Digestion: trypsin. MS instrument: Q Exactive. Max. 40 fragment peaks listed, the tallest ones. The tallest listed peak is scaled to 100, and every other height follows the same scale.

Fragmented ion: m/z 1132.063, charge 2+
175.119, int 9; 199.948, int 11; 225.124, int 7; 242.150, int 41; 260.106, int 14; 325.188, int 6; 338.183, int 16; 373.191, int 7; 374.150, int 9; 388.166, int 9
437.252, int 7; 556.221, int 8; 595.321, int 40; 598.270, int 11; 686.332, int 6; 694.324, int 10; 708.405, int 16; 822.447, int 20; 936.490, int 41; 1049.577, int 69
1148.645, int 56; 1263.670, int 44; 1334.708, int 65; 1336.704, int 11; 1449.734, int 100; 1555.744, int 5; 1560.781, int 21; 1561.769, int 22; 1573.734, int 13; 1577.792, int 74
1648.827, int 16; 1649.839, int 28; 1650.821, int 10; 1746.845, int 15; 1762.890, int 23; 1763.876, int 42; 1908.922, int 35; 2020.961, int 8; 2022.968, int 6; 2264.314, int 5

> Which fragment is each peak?
y1 +R = 175.119, y2 +Y = 338.183, y3 +V = 437.252, y5 +GT = 595.321, y6 +L = 708.405, y7 +N = 822.447, y8 +N = 936.490, y9 +L = 1049.577, y10 +V = 1148.645, y11 +D = 1263.670, y12 +A = 1334.708, y13 +D = 1449.734, y14 +Q = 1577.792, y15 +A = 1648.827, y16 +N = 1762.890, b2 +LQ = 242.150, b3 +M = 373.191, b6 +QNA = 686.332, y14-NH3 = 1560.781, b2-NH3 = 225.124, b5-NH3 = 598.270, b18-NH3 = 1908.922, int(QM) = 260.106, int(MQN) = 374.150, int(QMQ) = 388.166, y15 M+1 = 1649.839

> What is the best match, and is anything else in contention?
{"LQMQNAQDADVLNNLGTVYR": 0.99}

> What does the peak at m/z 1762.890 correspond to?
Identity of m/z 1762.890: y16 - the last 16 residues (NAQDADVLNNLGTVYR), charge 1+.

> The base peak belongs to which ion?
The m/z 1449.734 peak is y13, meaning the last 13 residues (DADVLNNLGTVYR), charge 1+.